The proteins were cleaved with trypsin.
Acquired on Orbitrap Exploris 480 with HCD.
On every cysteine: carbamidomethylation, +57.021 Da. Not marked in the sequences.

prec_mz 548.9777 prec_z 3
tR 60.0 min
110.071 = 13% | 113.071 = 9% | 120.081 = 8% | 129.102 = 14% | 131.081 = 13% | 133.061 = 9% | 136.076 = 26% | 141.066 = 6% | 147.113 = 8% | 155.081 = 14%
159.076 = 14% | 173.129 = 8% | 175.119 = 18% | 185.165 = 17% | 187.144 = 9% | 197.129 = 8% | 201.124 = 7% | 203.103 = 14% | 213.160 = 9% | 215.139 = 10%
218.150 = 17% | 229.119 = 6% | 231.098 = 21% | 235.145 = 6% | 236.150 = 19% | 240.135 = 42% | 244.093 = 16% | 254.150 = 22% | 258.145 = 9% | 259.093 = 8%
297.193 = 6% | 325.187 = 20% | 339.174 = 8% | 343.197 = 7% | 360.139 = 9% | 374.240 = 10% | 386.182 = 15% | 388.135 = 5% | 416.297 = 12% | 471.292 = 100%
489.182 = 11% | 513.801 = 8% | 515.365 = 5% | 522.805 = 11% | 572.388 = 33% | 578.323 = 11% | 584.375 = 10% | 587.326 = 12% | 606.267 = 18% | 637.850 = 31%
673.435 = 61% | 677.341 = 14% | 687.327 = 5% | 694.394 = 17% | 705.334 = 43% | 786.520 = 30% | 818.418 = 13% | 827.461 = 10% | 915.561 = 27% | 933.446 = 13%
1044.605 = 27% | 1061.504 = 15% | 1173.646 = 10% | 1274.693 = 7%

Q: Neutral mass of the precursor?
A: 1643.911 Da, the result of (m/z minus 1.00728) times 3.

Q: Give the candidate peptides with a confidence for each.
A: GTVLTEEEITGVLKR
Confidence: 99%

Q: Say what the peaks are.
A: 175.119 is y1, 416.297 is y3, 515.365 is y4, 572.388 is y5, 673.435 is y6, 786.520 is y7, 915.561 is y8, 1044.605 is y9, 522.805 is y9++, 1173.646 is y10, 587.326 is y10++, 1274.693 is y11, 637.850 is y11++, 694.394 is y12++, 159.076 is b2, 258.145 is b3, 513.801 is y9-H2O++, 578.323 is y10-H2O++, 141.066 is b2-H2O, 240.135 is b3-H2O, 131.081 is a2, 360.139 is int TEE, 388.135 is int EEE, 489.182 is int TEEE

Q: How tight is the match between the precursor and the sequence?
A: Using the theoretical m/z of 548.9771, one obtains an error of +1.1 ppm.

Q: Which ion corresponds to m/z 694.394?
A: m/z 694.394 is labelled y12++, which refers to the last 12 residues (LTEEEITGVLKR), charge 2+.

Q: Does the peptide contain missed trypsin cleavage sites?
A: Yes, 1: after K14.